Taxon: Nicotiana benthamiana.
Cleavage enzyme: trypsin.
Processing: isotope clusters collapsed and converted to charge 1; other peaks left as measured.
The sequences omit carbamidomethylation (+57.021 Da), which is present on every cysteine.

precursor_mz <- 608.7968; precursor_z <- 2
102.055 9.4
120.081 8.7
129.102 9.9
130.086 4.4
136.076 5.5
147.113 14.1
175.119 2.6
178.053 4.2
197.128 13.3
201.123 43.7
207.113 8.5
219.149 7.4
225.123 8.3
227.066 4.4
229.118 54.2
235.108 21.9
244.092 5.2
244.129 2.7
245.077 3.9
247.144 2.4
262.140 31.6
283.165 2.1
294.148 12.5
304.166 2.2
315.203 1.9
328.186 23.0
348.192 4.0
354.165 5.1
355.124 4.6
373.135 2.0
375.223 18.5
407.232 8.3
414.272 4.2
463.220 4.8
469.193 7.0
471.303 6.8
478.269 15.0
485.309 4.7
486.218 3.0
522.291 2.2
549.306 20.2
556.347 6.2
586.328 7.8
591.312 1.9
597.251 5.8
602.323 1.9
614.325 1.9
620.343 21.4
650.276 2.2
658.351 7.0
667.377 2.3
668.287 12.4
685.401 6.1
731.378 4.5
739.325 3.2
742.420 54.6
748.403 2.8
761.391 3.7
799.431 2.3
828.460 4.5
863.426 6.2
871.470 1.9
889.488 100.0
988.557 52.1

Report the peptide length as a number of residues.
11 residues.

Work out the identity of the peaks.
147.113 (y1 +K), 294.148 (y2 +M[Oxidation]), 407.232 (y3 +I), 478.269 (y4 +A), 549.306 (y5 +A), 620.343 (y6 +A), 748.403 (y7 +Q), 863.426 (y8 +D), 225.123 (b2 +[Gln->pyro-Glu]-QL), 354.165 (b3 +E), 469.193 (b4 +D), 597.251 (b5 +Q), 668.287 (b6 +A), 739.325 (b7 +A), 129.102 (y1-H2O), 130.086 (y1-NH3), 414.272 (y4-CH4SO), 485.309 (y5-CH4SO), 556.347 (y6-CH4SO), 731.378 (y7-NH3), 799.431 (y8-CH4SO), 207.113 (b2-H2O), 650.276 (b6-H2O), 197.128 (a2), 355.124 (internal EDQ-H2O), 373.135 (internal EDQ), 486.218 (internal LEDQ), 102.055 (imm. E)

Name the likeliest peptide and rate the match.
[Gln->pyro-Glu]-QLEDQAAAIM[Oxidation]K
Posterior probability: 99%